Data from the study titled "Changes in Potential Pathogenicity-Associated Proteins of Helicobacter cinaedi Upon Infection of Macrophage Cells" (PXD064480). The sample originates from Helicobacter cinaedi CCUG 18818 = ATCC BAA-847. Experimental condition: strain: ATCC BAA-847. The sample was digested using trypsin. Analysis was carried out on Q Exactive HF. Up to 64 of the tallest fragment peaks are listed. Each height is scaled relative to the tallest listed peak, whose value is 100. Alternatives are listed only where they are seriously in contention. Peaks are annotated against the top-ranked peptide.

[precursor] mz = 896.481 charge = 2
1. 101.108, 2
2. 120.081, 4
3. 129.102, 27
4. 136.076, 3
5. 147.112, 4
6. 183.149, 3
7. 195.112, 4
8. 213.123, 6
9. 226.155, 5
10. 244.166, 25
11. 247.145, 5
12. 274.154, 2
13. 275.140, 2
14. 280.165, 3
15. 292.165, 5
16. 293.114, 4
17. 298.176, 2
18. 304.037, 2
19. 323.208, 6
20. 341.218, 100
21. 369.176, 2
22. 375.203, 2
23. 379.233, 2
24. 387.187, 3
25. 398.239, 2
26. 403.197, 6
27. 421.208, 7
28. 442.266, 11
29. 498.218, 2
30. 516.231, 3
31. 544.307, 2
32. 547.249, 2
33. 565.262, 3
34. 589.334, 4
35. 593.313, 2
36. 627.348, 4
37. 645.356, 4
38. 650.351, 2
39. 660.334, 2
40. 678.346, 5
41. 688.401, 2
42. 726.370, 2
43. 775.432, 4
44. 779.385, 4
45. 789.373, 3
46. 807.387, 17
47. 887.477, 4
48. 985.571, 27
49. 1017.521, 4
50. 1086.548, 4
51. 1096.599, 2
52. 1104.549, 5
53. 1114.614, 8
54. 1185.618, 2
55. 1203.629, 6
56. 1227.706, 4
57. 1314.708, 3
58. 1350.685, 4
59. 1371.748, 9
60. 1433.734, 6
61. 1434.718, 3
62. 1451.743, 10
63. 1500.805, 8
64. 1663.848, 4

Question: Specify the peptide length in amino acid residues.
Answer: A total of 16 residues.

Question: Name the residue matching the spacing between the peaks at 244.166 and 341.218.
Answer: The gap is 97.052, which matches proline (P), residue mass 97.053.

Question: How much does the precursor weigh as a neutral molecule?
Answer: First m/z − 1.00728, then × 2: 1790.947 Da.

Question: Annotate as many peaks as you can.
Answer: 147.11: y1 +K, 244.17: y2 +P, 341.22: y3 +P, 442.27: y4 +T, 589.33: y5 +F, 688.40: y6 +V, 775.43: y7 +S, 985.57: y9 +PI, 1114.61: y10 +E, 1227.71: y11 +L, 1371.75: y13 +GS, 1500.81: y14 +E, 1663.85: y15 +Y, 292.17: b2 +KY, 421.21: b3 +E, 565.26: b5 +GS, 678.35: b6 +L, 807.39: b7 +E, 1017.52: b9 +PI, 1104.55: b10 +S, 1203.63: b11 +V, 1350.69: b12 +F, 1451.74: b13 +T, 726.37: b13++, 129.10: y1-H2O, 226.16: y2-H2O, 323.21: y3-H2O, 1096.60: y10-H2O, 274.15: b2-H2O, 275.14: b2-NH3, 403.20: b3-H2O, 547.25: b5-H2O, 660.33: b6-H2O, 789.37: b7-H2O, 1086.55: b10-H2O, 1185.62: b11-H2O, 593.31: b11-H2O++, 1433.73: b13-H2O, 1434.72: b13-NH3, 101.11: a1, 650.35: a6, 887.48: p-H2O++, 195.11: int. PP, 247.15: int. VF, 280.17: int. PIS-H2O, 293.11: int. YE, 298.18: int. PIS, 387.19: int. EGSL, 645.36: int. PISVFT, 120.08: immonium F, 136.08: immonium Y

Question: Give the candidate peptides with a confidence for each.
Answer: KYEGSLEPISVFTPPK - very high, 99%

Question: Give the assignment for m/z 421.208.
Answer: Ion: b3. m/z: 421.208. Corresponds to the first 3 residues (KYE), charge 1+.

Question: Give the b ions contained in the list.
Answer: b2, b3, b5, b6, b7, b9, b10, b11, b12 and b13.